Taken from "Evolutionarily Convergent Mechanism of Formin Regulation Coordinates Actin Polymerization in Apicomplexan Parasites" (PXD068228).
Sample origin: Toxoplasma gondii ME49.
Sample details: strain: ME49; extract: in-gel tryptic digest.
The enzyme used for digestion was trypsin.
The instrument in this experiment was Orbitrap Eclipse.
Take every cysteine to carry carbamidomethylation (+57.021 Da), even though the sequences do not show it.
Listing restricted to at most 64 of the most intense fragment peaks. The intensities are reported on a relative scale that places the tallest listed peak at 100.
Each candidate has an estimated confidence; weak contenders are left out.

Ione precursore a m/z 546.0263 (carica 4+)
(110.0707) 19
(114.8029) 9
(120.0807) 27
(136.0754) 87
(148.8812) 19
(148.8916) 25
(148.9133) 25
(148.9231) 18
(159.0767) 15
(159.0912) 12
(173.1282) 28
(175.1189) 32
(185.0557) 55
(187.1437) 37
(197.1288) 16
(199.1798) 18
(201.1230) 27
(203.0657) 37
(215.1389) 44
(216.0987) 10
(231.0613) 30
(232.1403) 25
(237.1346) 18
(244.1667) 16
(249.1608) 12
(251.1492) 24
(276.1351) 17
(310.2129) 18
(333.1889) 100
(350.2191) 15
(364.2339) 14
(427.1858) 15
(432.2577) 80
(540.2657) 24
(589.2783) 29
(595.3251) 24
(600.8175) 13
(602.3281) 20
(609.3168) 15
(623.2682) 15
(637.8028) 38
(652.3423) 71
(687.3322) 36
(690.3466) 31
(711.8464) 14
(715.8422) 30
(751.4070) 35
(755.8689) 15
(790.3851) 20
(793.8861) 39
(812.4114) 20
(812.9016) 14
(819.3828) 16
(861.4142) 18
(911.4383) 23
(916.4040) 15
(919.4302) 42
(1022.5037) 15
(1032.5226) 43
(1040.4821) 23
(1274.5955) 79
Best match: DDLTIIHVPHECVGYVTGR
ID confidence: very high
Modifications: only the fixed ones
Chemical formula: C95H149N27O30S
Monoisotopic mass: 2180.0684 Da
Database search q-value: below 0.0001
Taxon: Toxoplasma gondii
Interpreted peaks: 333.1889 y3, 136.0754 immonium Y, 432.2577 y4, 1274.5955 y11, 652.3423 y6, 215.1389 int LT, 793.8861 b14++, 637.8028 y11++, 203.0657 a2, 187.1437 int LT-CO, 687.3322 y12++, 751.4070 y7, 175.1189 y1, 715.8422 b12++, 231.0613 b2, 589.2783 y10++, 173.1282 int VT-CO, 201.1230 int VT, 232.1403 y2, 251.1492 int IH, 595.3251 y5, 540.2657 b5-H2O, 1040.4821 y9, 911.4383 y8, 812.4114 y14++, 110.0707 immonium H, 237.1346 int HV, 197.1288 int VP, 350.2191 int IHV, 159.0767 int TG, 755.8689 y13++, 427.1858 b4-H2O, 364.2339 int IIH